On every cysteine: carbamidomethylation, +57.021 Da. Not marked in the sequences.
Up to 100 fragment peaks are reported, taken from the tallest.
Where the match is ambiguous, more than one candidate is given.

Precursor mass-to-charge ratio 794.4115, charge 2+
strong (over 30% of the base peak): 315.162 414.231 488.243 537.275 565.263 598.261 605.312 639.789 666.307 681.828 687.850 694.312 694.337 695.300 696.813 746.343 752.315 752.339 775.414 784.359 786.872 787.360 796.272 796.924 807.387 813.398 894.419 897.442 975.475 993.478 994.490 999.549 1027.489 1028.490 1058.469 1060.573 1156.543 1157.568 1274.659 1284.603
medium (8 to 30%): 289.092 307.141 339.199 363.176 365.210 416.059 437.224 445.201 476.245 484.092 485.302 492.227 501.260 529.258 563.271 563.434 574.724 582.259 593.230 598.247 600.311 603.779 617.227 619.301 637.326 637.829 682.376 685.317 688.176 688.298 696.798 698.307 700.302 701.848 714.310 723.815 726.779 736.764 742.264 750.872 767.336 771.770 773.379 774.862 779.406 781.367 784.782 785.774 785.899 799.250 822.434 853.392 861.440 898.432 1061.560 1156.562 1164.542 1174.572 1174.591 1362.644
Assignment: SQVVDGGGIGIIEESK
Conf.: possible
Peak annotations:
- y4, 492.227
- y5, 605.312
- y7, 775.414
- y12, 1174.591
- y13^2, 637.326
- b3, 315.162
- b4, 414.231
- b5, 529.258
- b9, 813.398
- y12-H2O, 1156.562
- y12-NH3, 1157.568
- b10-NH3, 853.392
- a5, 501.260
- prec-NH3^2, 785.899
- y13^2 M+1, 637.829

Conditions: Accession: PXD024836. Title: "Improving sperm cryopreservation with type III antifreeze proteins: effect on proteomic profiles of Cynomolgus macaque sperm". Sample conditions: organism: Macaca fascicularis; material: sperm. The enzyme used for digestion was trypsin. The experiment used timsTOF Pro as its mass spectrometer.